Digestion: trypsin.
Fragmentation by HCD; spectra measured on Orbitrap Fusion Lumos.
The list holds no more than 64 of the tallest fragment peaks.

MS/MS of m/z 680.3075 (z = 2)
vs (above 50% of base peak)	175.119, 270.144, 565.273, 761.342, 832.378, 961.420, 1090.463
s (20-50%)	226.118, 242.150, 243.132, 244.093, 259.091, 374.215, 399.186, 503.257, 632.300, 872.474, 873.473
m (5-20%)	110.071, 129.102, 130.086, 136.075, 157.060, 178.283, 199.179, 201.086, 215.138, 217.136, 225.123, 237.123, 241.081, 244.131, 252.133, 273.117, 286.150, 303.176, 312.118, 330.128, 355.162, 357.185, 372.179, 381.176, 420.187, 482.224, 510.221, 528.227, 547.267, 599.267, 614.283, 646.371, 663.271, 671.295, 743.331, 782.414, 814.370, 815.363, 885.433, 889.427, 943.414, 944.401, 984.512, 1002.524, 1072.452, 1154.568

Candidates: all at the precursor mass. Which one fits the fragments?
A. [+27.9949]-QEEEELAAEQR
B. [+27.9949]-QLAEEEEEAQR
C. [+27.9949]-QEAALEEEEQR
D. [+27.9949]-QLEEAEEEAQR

Option D: [+27.9949]-QLEEAEEEAQR.

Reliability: fairly confident, 90%
Peaks accounted for:
- y(7), 832.378
- y(8), 961.420
- y(1), 175.119
- b(2), 270.144
- y(6), 761.342
- y(9), 1090.463
- y(5), 632.300
- b(3), 399.186
- y(4), 503.257
- y(3), 374.215
- int. EE, 259.091
- int. LE, 243.132
- a(2), 242.150
- b(2)-H2O, 252.133
- y(8)-H2O, 943.414
- b(4), 528.227
- int. LE-H2O, 225.123
- y(9)-H2O, 1072.452
- y(5)-H2O, 614.283
- precursor-H2O++, 671.295
- y(8)-NH3, 944.401
- y(6)-H2O, 743.331
- int. EE-H2O, 241.081
- y(2), 303.176
- int. LE-CO, 215.138
- int. EEA-H2O, 312.118
- b(5), 599.267
- b(1), 157.060
- b(4)-H2O, 510.221
- y(6)++, 381.176
- int. EEA, 330.128
- int. LEE, 372.179
- int. EA, 201.086
- y(7)-H2O, 814.370
- y(2)-NH3, 286.150
- y(3)-NH3, 357.185